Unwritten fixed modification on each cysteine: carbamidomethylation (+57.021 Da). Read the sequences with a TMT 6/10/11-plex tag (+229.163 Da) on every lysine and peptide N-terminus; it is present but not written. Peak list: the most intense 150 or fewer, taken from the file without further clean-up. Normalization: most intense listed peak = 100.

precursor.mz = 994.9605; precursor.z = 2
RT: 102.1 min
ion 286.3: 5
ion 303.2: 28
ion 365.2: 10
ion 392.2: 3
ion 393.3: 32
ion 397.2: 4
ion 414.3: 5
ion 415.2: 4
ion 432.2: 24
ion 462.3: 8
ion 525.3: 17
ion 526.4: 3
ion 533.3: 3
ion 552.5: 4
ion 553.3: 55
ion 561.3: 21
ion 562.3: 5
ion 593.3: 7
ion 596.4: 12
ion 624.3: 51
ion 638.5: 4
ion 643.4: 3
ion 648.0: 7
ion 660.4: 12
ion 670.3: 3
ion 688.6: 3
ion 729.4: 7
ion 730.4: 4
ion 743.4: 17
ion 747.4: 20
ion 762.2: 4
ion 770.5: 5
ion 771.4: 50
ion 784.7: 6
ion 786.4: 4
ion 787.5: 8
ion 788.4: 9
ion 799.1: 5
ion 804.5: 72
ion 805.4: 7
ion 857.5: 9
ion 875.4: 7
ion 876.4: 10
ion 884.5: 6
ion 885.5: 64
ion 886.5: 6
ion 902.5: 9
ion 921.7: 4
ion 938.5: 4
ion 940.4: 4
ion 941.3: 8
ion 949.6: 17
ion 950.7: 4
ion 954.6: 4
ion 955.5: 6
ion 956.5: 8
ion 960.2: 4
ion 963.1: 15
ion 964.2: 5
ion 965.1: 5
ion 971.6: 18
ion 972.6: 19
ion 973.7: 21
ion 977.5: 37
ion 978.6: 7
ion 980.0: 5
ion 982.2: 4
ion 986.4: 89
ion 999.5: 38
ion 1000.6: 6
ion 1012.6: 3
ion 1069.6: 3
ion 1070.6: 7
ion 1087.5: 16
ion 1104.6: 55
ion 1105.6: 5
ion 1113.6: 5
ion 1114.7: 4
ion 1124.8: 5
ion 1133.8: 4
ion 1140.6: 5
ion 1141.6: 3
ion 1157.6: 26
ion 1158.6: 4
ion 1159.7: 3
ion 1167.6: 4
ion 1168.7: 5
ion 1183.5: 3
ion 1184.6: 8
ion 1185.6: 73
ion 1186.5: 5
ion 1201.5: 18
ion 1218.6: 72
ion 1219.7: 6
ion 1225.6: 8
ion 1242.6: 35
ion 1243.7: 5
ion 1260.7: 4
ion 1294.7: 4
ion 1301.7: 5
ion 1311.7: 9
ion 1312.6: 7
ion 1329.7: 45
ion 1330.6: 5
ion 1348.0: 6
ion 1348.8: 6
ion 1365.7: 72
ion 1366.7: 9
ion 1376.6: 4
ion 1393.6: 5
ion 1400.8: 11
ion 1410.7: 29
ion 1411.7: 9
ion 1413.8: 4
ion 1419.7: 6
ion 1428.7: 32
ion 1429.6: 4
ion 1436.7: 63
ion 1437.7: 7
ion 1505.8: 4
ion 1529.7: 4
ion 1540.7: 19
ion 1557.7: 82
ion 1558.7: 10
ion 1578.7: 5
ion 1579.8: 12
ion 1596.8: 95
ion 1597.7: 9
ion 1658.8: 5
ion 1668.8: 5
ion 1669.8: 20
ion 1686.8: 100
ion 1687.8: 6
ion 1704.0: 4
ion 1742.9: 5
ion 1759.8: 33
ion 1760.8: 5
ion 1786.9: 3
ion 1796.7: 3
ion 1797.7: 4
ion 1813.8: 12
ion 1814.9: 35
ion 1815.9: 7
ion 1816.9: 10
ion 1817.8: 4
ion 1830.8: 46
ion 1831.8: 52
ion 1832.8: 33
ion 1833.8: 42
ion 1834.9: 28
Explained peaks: y2 = 303.2, y3 = 432.2, y4 = 561.3, y5 = 660.4, y6 = 747.4, y7 = 804.5, y9 = 1104.6, y10 = 1218.6, y11 = 1365.7, y12 = 1436.7, y13 = 1596.8, b1 = 393.3, b2 = 553.3, b3 = 624.3, b4 = 771.4, b5 = 885.5, b6 = 999.5, b7 = 1185.6, b8 = 1242.6, b9 = 1329.7, b10 = 1428.7, b11 = 1557.7, b12 = 1686.8, b13 = 1814.9, y2-NH3 = 286.3, y3-H2O = 414.3, y5-NH3 = 643.4, y6-H2O = 729.4, y7-H2O = 786.4, y7-NH3 = 787.5, y8-H2O = 972.6, y9-NH3 = 1087.5, y10-NH3 = 1201.5, y12-NH3 = 1419.7, y13-H2O = 1578.7, y13-NH3 = 1579.8, b7-H2O = 1167.6, b8-NH3 = 1225.6, b9-H2O = 1311.7, b10-H2O = 1410.7, b11-NH3 = 1540.7, b12-H2O = 1668.8, b12-NH3 = 1669.8, a1 = 365.2, a2 = 525.3, a3 = 596.4, a4 = 743.4, a5 = 857.5, a6 = 971.6, a7 = 1157.6, a9 = 1301.7, a10 = 1400.8, a11 = 1529.7, a12 = 1658.8, a13 = 1786.9, precursor-H2O^2 = 986.4, y4 13C = 562.3, y7 13C = 805.4, b5 13C = 886.5, b6 13C = 1000.6, y9 13C = 1105.6, b7 13C = 1186.5, y10 13C = 1219.7, b8 13C = 1243.7, b9 13C = 1330.6, y11 13C = 1366.7, b10-H2O 13C = 1411.7, b10 13C = 1429.6, y12 13C = 1437.7, b11 13C = 1558.7, y13 13C = 1597.7, b12 13C = 1687.8, b13 13C = 1815.9
Candidate: YCAFNNWGSVEEQR [99%]
PTMs: only the fixed ones; Chemical formula: C84[13C]4H126N23[15N]O27S; Precursor mass error: +0.8 ppm; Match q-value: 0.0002; Protein match: GTPase IMAP family member 5 (GIMAP5, Q96F15); Position in protein: 184-197; Species: Homo sapiens; Observed mass: 1987.906 Da; Residues whose order the peaks leave open: none

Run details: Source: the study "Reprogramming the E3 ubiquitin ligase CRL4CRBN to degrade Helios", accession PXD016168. The sample derives from Homo sapiens. Sample details: run type: fraction series; strain: Jurkat; material: cells; health: T-cell acute lymphoblastic leukemia cell line; time: 4 hours; tmt channels: vehicle (DMSO) x3, ALV1 1 µM, ALV2 1 µM; fraction: 22. Cleavage enzyme: trypsin. MS/MS on Orbitrap Fusion Lumos, fragmentation by CID. Fragments were measured at unit resolution, so match them within 0.5 m/z.